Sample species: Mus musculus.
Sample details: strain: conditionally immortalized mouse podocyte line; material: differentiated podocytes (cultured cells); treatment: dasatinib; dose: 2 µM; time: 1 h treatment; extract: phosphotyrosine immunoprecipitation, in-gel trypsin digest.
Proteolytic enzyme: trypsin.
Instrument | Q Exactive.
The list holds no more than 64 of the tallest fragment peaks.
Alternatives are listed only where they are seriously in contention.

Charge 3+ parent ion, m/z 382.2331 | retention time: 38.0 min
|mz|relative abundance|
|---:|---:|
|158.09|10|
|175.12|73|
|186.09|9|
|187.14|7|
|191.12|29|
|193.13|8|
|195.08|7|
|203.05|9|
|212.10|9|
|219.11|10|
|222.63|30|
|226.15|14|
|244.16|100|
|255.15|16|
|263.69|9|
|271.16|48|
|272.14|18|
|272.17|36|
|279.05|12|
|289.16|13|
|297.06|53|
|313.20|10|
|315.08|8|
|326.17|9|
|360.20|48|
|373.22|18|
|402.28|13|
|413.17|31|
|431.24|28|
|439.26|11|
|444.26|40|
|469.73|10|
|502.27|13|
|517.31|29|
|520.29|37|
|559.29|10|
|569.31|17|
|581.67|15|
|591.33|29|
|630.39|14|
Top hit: IKQLAAFTPR - 99%
Elemental formula: C53H89N15O13; Matched intensity: 27%; Bonds covered: 5 of 9; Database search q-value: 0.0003; Protein: Transmembrane protein 201 (Tmem201, A2A8U2)
Peaks accounted for:
- 175.12: y1
- 272.17: y2
- 373.22: y3
- 520.29: y4
- 591.33: y5
- 313.20: b6 2+
- 158.09: y1-NH3
- 255.15: y2-NH3
- 502.27: y4-H2O